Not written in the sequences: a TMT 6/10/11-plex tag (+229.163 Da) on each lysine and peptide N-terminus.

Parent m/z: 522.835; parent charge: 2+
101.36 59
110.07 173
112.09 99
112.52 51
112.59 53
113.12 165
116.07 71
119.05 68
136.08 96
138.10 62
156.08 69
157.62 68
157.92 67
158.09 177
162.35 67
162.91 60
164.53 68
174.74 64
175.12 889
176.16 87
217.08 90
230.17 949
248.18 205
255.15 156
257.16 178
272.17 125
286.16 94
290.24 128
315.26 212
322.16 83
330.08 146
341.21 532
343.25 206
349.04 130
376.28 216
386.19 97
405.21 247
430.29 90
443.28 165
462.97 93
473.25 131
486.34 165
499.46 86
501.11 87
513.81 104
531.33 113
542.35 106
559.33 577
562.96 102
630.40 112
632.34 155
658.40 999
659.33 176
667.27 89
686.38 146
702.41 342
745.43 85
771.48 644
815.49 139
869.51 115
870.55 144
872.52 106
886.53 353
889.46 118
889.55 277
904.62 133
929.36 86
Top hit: LSEVIVR (moderate, 80%); alternatively ISEVIVR (very low, 15%)
Observed mass: 1043.655 Da
Labelled peaks for the first candidate: Imm-R-NH3 = 112.09 | y1-NH3 = 158.09 | y1 = 175.12 | tag ion = 230.17 | y2-NH3 = 257.16 | a1 = 315.26 | b1 = 343.25 | b2 = 430.29 | y4 = 486.34 | a3 = 531.33 | b3 = 559.33 | a4 = 630.40 | b4 = 658.40 | y6 = 702.41 | b5 = 771.48 | b6 = 870.55

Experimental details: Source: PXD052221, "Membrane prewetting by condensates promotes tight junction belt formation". Sample: Canis lupus familiaris. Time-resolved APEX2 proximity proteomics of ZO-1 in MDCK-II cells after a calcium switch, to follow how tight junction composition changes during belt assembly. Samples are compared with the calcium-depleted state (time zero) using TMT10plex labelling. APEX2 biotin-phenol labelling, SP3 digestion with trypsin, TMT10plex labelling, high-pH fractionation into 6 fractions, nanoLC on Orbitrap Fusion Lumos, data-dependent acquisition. Sample details: strain: MDCK-II. The proteins had been digested by trypsin. Measurements were performed with Orbitrap Fusion Lumos as the instrument.